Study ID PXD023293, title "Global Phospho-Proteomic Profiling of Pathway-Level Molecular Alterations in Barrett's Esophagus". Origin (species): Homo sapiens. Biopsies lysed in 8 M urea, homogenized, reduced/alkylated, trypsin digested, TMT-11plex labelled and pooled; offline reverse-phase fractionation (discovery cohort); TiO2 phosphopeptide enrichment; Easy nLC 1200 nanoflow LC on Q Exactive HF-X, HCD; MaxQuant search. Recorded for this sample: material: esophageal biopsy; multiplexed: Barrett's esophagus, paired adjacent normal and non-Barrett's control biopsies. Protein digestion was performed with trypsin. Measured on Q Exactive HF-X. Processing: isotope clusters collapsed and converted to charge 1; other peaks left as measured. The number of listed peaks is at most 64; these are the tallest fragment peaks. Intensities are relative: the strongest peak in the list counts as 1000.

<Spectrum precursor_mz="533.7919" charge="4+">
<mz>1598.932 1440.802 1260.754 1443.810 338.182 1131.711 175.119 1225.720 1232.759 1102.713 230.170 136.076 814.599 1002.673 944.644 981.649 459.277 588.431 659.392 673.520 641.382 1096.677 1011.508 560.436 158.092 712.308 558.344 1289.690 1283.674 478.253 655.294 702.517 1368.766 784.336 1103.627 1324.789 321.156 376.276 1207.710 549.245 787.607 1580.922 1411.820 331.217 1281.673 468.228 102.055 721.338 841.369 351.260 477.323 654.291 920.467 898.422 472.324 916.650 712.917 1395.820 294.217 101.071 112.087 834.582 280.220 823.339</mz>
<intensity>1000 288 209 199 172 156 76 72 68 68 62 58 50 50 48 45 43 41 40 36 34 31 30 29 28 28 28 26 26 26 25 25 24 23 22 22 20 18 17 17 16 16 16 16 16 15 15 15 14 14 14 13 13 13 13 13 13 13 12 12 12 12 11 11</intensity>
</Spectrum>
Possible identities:
1. [TMT6plex]-TM[Oxidation]QDSVEDFK[TMT6plex]TK[TMT6plex] | fairly confident
PTMs: a TMT 6/10/11-plex tag on the N-terminus, oxidation on M2, a TMT 6/10/11-plex tag on K10 and a TMT 6/10/11-plex tag on K12 | Formula: C84[13C]12H157N18[15N]3O30S | Calculated monoisotopic mass: 2131.1440 Da | Precursor mass error: -2.6 ppm | Cleavages seen: 10 of 11 | Protein: Keratin, type II cytoskeletal 4 (KRT4, P19013) | Position in protein: 215-226 | Taxon: Homo sapiens | Order not fixed by the main ion series: Q3-D4
Peak annotations:
  101.071 Q immonium
  102.055 E immonium
  230.170 whole tag
  331.217 b1
  376.276 y1
  477.323 y2
  478.253 b2
  721.338 b4
  834.582 y3
  981.649 y4
  1096.677 y5
  1207.710 y6-H2O
  1225.720 y6
  1324.789 y7
  1411.820 y8